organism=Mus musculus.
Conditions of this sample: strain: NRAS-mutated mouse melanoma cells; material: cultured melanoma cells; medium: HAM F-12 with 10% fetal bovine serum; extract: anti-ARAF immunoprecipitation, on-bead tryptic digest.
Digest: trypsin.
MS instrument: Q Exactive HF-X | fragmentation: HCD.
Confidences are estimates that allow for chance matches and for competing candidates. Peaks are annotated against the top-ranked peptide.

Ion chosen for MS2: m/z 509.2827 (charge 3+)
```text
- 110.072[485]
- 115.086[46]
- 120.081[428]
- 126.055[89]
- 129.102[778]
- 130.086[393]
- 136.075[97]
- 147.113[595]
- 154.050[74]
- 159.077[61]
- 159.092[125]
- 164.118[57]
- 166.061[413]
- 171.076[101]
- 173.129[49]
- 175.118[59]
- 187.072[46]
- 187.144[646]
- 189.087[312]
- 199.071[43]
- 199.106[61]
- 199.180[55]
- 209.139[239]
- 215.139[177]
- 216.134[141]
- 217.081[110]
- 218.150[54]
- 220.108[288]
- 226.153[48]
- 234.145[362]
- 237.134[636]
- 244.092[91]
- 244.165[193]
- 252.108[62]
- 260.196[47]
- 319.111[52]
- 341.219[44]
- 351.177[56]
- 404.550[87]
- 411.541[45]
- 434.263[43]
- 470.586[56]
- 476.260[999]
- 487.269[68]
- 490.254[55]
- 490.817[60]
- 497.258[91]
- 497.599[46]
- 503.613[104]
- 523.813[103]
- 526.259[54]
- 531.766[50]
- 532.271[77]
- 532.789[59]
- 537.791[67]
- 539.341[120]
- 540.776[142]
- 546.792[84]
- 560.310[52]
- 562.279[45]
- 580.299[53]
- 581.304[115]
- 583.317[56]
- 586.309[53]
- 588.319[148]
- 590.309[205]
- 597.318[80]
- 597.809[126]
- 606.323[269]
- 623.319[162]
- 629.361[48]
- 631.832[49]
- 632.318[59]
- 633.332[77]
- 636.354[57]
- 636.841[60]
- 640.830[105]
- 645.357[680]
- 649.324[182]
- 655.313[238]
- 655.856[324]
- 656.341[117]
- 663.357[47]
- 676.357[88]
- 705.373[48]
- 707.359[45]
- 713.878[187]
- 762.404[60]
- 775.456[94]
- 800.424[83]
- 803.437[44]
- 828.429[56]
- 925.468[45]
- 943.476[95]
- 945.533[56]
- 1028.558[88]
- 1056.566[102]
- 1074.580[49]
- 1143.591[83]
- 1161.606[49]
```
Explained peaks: 147.113 (y1 +K); 234.145 (y2 +S); 434.263 (y4 +SI); 523.813 (y9^2); 645.357 (y11^2 +NE); 713.878 (y12^2 +H); 476.260 (y12^3); 237.134 (b2 +VH); 351.177 (b3 +N); 490.254 (b8^2); 546.792 (b9^2 +L); 590.309 (b10^2 +S); 129.102 (y1-18); 130.086 (y1-17); 216.134 (y2-18); 636.354 (y11-18^2); 636.841 (y11-17^2); 705.373 (y12-17^2); 537.791 (b9-18^2); 1161.606 (b10-18); 581.304 (b10-18^2); 209.139 (a2); 110.072 (immonium H)
Putative peptide: VHNEITRELSISK
How sure: near certain, 99%
Mods: none
Chemical formula: C65H112N20O22
Calculated monoisotopic mass: 1524.8260 Da
Precursor mass error: +0.2 ppm
Bonds covered: 9 of 12
Protein match: Transient receptor potential cation channel subfamily M member 7 (Trpm7, Q923J1)
Protein positions: 1260-1272
Species: Mus musculus